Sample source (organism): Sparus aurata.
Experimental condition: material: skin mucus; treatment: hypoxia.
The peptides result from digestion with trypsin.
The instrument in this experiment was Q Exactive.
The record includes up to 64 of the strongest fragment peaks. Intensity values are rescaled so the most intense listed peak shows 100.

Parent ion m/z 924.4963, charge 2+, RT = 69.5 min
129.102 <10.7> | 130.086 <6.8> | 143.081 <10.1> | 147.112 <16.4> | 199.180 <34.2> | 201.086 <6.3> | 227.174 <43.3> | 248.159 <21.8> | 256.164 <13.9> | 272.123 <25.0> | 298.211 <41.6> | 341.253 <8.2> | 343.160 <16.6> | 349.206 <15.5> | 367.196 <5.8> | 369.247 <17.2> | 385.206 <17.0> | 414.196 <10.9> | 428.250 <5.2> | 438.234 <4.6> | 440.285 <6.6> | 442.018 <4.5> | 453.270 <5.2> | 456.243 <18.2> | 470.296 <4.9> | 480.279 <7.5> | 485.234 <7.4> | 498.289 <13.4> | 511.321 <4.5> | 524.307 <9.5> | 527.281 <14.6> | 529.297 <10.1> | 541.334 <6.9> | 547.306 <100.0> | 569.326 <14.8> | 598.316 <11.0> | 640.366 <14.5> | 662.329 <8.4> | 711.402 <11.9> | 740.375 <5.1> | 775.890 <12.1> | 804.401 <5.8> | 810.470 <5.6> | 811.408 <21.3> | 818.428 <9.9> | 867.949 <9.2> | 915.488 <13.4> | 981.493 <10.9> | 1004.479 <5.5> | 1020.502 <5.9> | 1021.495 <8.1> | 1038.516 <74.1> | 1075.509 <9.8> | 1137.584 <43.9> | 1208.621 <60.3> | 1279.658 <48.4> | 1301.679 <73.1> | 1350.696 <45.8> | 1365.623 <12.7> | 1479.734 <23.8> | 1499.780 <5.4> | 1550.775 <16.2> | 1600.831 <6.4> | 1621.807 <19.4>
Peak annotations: 147.11: y1 +K, 248.16: y2 +T, 349.21: y3 +T, 547.31: y5 +PT, 662.33: y6 +D, 818.43: y7 +R, 981.49: y8 +Y, 1038.52: y9 +G, 1137.58: y10 +V, 1208.62: y11 +A, 1279.66: y12 +A, 1350.70: y13 +A, 1479.73: y14 +E, 740.38: y14 2+, 1550.78: y15 +A, 775.89: y15 2+, 1621.81: y16 +A, 811.41: y16 2+, 867.95: y17 2+ +L, 227.17: b2 +LL, 298.21: b3 +A, 369.25: b4 +A, 498.29: b5 +E, 569.33: b6 +A, 640.37: b7 +A, 711.40: b8 +A, 810.47: b9 +V, 1301.68: b13, 1499.78: b15 +PT, 1600.83: b16 +T, 129.10: y1-H2O, 130.09: y1-NH3, 529.30: y5-H2O, 1020.50: y9-H2O, 1021.50: y9-NH3, 480.28: b5-H2O, 199.18: a2, 341.25: a4, 470.30: a5, 541.33: a6, 915.49: prec-H2O 2+, 143.08: internal AA, 201.09: internal AE, 256.16: internal LAA, 272.12: internal AAE, 343.16: internal AAEA, 385.21: internal LAAE
Rank 1: LLAAEAAAVGYRDPTTTK - firm, 99%
PTMs: none
Monoisotopic mass: 1846.9789 Da
Mass error: -0.4 ppm
Share of listed intensity explained: 88%
Bonds covered: 16 of 17
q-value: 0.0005
Residues the ladder does not order: P14-T15